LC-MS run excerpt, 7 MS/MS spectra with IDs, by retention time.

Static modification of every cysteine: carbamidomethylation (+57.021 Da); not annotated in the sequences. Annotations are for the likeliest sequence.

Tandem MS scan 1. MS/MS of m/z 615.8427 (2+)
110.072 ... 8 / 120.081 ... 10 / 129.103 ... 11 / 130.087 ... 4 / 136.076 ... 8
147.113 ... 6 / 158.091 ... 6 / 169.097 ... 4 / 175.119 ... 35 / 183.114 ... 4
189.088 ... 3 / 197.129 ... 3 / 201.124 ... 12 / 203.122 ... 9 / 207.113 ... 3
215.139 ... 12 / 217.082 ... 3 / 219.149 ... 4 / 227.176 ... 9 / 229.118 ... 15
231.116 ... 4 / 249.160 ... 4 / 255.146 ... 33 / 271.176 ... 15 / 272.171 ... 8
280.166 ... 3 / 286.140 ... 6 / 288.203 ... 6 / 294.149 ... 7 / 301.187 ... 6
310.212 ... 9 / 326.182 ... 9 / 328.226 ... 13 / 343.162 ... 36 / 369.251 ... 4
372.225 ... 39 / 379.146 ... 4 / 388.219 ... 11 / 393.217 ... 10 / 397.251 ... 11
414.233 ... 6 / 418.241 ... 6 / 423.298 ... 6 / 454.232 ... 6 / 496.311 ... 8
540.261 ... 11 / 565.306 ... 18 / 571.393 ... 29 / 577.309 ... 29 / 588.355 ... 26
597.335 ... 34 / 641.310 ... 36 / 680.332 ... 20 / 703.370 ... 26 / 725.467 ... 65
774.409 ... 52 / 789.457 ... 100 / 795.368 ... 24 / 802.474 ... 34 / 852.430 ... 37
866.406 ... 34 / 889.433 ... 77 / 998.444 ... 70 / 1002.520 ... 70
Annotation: 147.113 (y1 +K); 294.149 (y2 +M[+15.9949]); 393.217 (y3 +V); 789.457 (y7); 229.118 (b2 +VE); 343.162 (b3 +N); 129.103 (y1-H2O); 130.087 (y1-NH3); 201.124 (a2)
ID: VENVPSLVVM[+15.9949]K, 99%
Molecular formula: C54H95N13O17S
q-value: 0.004

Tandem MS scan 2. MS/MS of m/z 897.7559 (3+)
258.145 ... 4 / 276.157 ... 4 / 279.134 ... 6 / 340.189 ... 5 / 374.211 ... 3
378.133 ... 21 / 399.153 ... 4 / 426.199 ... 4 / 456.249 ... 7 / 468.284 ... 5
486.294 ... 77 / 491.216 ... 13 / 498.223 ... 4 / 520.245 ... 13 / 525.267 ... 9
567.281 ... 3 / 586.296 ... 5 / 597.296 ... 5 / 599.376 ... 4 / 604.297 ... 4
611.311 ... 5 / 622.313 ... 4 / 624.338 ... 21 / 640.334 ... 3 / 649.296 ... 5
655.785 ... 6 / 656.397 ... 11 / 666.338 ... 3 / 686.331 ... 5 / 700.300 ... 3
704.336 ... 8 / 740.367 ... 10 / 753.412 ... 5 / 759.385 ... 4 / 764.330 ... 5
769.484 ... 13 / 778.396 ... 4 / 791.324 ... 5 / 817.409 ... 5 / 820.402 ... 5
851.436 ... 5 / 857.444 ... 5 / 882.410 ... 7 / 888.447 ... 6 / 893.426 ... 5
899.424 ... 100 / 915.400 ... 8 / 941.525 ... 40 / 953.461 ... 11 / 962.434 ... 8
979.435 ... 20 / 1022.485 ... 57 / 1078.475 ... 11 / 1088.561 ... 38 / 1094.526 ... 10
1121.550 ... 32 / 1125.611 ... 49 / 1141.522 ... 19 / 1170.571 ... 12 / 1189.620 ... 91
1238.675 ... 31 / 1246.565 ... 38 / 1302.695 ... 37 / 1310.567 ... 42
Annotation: 520.245 (y4); 649.296 (y5 +E); 1310.567 (y11); 655.785 (y11++); 426.199 (b4); 525.267 (b5 +V); 624.338 (b6 +V); 893.426 (b9 +PGD); 1022.485 (b10 +E); 1121.550 (b11 +V); 456.249 (y4-CH4SO); 1078.475 (y9-CH4SO); 1246.565 (y11-CH4SO)
ID: VPNDVVPGDEVLFPAYSQDEPEM[+15.9949]K, 90%
Molecular formula: C119H179N27O42S
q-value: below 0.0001
Another precursor seems to contribute: TEM[+15.9949]LLTM[+15.9949]GDLGLPIEK [z=2] - 276.157 (y2); 378.133 (b3); 486.294 (y4); 491.216 (b4); 599.376 (y5); 656.397 (y6); 769.484 (y7); 1189.620 (y11); 1302.695 (y12)

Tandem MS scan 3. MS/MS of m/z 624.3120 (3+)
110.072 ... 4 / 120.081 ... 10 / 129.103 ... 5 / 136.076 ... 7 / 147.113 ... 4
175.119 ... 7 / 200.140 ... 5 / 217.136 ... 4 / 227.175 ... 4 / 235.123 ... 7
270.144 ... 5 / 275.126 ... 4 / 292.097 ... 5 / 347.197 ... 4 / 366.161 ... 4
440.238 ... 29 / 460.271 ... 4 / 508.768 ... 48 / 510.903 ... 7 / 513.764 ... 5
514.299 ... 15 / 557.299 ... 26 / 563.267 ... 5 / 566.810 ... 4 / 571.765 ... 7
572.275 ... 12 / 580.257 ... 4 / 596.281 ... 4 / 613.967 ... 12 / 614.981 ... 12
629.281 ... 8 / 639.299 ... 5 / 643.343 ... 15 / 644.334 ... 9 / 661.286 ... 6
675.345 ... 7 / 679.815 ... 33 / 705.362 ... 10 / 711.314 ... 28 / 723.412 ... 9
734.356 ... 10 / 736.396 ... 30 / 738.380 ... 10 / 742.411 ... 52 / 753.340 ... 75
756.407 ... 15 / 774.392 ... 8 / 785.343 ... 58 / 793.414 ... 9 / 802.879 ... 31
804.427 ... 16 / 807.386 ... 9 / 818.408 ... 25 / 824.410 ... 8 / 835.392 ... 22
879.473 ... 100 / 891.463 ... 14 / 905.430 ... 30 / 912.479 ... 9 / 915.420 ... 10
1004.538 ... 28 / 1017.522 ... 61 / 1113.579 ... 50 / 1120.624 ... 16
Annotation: 175.119 (y1 +R); 643.343 (y5); 508.768 (y8++ +YPL); 1113.579 (y9 +P); 557.299 (y9++); 644.334 (y11++ +SS); 738.380 (y13++ +ST); 136.076 (Y immonium)
ID: PNPSSTSSPYPLPEEIR, 90%
Molecular formula: C82H127N21O29
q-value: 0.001

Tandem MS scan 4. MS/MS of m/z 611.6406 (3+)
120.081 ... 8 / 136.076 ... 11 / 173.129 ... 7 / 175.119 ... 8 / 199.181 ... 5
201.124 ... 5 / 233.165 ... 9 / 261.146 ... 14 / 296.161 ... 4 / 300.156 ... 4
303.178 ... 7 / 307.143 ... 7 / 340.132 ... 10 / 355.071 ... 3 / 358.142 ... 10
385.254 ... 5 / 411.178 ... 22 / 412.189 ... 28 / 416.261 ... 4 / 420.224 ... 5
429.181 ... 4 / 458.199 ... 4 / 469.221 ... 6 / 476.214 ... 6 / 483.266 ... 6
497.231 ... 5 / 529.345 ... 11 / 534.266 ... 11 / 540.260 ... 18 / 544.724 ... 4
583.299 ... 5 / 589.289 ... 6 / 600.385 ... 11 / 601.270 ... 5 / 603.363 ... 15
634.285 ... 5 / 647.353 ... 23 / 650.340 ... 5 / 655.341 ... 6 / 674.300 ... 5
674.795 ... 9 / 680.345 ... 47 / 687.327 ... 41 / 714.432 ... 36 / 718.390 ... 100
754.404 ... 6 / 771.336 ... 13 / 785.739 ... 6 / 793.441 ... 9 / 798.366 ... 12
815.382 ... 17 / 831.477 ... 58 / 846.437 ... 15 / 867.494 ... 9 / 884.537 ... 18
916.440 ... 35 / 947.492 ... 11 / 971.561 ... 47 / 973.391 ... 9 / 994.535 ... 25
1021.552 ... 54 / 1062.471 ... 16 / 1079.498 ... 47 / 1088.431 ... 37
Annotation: 175.119 (y1 +R); 469.221 (y3 +YM); 540.260 (y4 +A); 687.327 (y5 +F); 815.382 (y6 +Q); 916.440 (y7 +T); 1079.498 (y8 +Y); 300.156 (b3 +IAD); 655.341 (b6 +INQ); 754.404 (b7 +V); 798.366 (y6-NH3); 1062.471 (y8-NH3); 120.081 (F immonium); 136.076 (Y immonium)
ID: IADINQVYTQFAYMR, 99%
Molecular formula: C83H125N21O24S
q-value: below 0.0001

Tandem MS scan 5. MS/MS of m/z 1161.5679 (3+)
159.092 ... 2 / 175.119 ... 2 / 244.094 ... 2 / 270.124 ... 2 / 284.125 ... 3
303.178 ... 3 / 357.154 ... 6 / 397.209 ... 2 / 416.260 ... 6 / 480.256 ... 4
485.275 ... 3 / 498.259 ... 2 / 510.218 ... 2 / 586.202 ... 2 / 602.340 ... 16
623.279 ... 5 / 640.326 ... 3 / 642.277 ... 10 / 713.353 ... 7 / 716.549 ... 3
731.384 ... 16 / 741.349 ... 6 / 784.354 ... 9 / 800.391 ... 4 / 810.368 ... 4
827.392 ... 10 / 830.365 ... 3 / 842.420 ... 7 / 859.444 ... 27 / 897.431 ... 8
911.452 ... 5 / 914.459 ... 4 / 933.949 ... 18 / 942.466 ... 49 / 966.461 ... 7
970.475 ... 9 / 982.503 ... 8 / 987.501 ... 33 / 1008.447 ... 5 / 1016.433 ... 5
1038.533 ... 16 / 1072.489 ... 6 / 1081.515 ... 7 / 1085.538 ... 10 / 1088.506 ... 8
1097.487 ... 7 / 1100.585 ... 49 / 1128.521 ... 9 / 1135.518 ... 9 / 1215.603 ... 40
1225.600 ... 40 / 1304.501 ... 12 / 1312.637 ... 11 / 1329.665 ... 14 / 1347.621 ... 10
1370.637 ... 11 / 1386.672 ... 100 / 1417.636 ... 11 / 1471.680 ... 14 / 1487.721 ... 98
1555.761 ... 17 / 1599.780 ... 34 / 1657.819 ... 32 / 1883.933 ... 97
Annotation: 175.119 (y1 +R); 303.178 (y2 +Q); 416.260 (y3 +L); 602.340 (y4 +W); 731.384 (y5 +E); 859.444 (y6 +Q); 987.501 (y7 +Q); 1100.585 (y8 +L); 1215.603 (y9 +D); 1329.665 (y10 +N); 1386.672 (y11 +G); 1487.721 (y12 +T); 1657.819 (y14 +GL); 1883.933 (y16 +PE); 942.466 (y16++); 1016.433 (b9); 1599.780 (b14); 800.391 (b14++); 1312.637 (b24++); 842.420 (y6-NH3); 970.475 (y7-NH3); 933.949 (y16-NH3++); 270.124 (b2-H2O); 357.154 (b3-H2O); 1097.487 (b10-H2O); 1225.600 (b11-H2O); 244.094 (int DQ); 284.125 (int PEG); 397.209 (int LPEG); 485.275 (int KDQL); 498.259 (int PEGLT); 642.277 (int PSVDQD); 159.092 (W immonium)
ID: WTSPSVDQDVKDQLPEGLTGNDLQQEWLQR, 99%
Molecular formula: C151H232N42O53
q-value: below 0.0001

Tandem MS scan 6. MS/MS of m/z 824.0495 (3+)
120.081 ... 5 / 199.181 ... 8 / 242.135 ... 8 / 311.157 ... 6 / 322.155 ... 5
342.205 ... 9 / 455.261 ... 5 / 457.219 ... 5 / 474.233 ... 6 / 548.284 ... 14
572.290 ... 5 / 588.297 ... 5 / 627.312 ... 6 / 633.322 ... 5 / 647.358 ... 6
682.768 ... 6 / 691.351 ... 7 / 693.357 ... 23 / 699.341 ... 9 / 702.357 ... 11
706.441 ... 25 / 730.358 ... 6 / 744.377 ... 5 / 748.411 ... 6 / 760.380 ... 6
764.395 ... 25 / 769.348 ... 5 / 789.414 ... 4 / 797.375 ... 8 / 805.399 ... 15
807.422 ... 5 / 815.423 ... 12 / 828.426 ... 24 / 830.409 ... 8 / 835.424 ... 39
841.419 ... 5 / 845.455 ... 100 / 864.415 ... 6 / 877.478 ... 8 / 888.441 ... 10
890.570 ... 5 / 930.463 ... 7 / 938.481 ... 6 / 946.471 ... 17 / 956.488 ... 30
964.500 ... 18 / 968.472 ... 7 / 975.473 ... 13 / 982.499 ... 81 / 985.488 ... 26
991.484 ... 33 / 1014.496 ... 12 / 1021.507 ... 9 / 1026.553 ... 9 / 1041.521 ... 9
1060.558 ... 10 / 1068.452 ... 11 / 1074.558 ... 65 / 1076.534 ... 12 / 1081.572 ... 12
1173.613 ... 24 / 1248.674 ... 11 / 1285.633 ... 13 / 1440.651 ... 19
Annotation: 693.357 (y6); 764.395 (y7 +A); 835.424 (y8 +A); 982.499 (y9 +F); 1081.572 (y10 +V); 1440.651 (y13 +DDE); 964.500 (y9-H2O); 322.155 (a2); 120.081 (F immonium)
ID: WYEQYFLDDEVFAASSDTKR, 90%
Molecular formula: C113H156N26O37
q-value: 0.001

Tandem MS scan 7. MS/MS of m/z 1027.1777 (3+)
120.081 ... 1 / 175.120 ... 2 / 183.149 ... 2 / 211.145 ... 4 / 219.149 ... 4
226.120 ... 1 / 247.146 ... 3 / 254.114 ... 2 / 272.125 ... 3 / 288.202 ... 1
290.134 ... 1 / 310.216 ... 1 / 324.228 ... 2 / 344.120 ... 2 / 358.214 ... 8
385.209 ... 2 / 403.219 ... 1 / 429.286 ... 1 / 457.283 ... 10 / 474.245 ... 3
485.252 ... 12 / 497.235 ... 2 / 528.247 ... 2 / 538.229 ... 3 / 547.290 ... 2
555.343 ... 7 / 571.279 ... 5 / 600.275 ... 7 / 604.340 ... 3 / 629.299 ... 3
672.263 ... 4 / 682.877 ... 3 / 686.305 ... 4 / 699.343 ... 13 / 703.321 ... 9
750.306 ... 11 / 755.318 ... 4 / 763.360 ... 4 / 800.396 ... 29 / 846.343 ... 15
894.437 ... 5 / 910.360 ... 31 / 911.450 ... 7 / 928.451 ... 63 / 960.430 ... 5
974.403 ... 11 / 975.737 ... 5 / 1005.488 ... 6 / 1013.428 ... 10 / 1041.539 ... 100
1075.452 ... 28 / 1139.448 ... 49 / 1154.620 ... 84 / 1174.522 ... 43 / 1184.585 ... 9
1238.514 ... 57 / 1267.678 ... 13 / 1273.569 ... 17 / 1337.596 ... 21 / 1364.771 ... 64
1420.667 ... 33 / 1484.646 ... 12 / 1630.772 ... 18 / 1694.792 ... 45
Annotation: 175.120 (y1 +R); 485.252 (y3 +FY); 600.275 (y4 +D); 699.343 (y5 +V); 800.396 (y6 +T); 928.451 (y7 +Q); 1041.539 (y8 +I); 1154.620 (y9 +L); 1364.771 (y11 +PL); 682.877 (y11++); 290.134 (b3 +STT); 403.219 (b4 +L); 703.321 (b7 +AND); 272.125 (b3-H2O); 385.209 (b4-H2O); 571.279 (b6-NH3); 686.305 (b7-NH3); 183.149 (int PL-CO); 211.145 (int PL); 324.228 (int PLL); 344.120 (int GGDN); 120.081 (F immonium)
ID: STTLANDPCVEALGGDNPLLIQTVDFYR, 90%
Molecular formula: C134H211N35O46S
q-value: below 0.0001
Another precursor seems to contribute: FVLPIFVVTQCPDSM[+15.9949]ER [z=2] - 247.146 (b2); 457.283 (b4); 538.229 (y4); 750.306 (y6); 1139.448 (y9); 1238.514 (y10); 1484.646 (y12); 1694.792 (y14)

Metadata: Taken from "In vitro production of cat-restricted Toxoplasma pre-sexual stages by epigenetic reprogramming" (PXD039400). Organisms in this study: Homo sapiens and Toxoplasma gondii RH. The study tests whether the transcription factors AP2XII-1 and AP2XI-2 repress merozoite genes in Toxoplasma tachyzoites. Human fibroblasts were infected with an RH strain in which both factors carry auxin-inducible degrons. The cells were treated with indole-3-acetic acid for 24, 32 or 48 h or mock-treated, and whole-proteome changes were measured in three biological replicates per condition. Sample details: strain: RH AP2XII-1 mAID / AP2XI-2 mAID; material: infected human foreskin fibroblast cells; genotype: AP2XII-1 and AP2XI-2 conditional double knockdown (auxin-inducible degron); treatment: indole-3-acetic acid (AP2 depletion); time: 48 h; medium: DMEM with 10% fetal bovine serum. Digestion: trypsin. What were the spectra measured on? Q Exactive HF.